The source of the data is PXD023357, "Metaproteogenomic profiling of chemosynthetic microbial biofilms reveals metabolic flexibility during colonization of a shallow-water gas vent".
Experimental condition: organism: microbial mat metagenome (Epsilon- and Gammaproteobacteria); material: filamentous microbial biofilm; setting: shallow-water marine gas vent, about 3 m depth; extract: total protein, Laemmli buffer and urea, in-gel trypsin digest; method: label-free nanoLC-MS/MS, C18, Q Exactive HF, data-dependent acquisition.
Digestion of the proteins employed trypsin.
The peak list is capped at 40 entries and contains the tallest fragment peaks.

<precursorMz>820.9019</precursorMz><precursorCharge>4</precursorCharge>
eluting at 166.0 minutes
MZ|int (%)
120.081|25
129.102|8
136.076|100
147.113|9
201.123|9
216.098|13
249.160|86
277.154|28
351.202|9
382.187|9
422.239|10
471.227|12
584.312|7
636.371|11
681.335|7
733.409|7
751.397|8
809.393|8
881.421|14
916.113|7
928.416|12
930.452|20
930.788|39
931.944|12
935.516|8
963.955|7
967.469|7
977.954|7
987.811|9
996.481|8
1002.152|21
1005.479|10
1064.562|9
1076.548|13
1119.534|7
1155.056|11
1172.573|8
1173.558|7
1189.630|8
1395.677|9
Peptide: no reliable match